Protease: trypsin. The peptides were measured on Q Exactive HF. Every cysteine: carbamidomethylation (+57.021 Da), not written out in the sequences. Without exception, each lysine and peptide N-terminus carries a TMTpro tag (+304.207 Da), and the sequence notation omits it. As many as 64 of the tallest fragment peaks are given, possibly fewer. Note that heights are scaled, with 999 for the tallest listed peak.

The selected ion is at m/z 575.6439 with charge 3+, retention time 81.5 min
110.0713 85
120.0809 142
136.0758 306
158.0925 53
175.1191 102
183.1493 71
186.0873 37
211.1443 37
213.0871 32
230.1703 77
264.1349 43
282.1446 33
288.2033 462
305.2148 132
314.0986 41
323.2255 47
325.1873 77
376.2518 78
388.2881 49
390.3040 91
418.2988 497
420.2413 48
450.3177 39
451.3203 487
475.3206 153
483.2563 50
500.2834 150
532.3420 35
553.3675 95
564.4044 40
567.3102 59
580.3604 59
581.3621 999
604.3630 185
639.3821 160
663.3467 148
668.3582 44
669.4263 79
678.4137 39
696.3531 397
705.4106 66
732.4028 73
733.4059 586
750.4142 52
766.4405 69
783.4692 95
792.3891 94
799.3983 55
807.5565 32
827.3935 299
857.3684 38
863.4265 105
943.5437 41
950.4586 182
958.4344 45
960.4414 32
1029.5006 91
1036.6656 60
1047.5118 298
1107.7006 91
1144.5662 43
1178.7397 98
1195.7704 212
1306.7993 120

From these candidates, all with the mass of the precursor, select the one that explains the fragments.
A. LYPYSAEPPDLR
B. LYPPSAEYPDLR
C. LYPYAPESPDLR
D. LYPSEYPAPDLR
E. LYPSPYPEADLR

Answer: B

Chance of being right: 0.99
Assigned peaks: 136.0758 Imm-Y | 158.0925 y1-NH3 | 175.1191 y1 | 213.0871 internal PD | 264.1349 internal PPS-H2O | 282.1446 internal PPS | 288.2033 y2 | 305.2148 tag ion | 390.3040 a1 | 418.2988 b1 | 483.2563 y4-NH3 | 500.2834 y4 | 553.3675 a2 | 581.3621 b2 | 663.3467 y5 | 678.4137 b3 | 792.3891 y6 | 863.4265 y7 | 950.4586 y8 | 1029.5006 y9-H2O | 1047.5118 y9 | 1144.5662 y10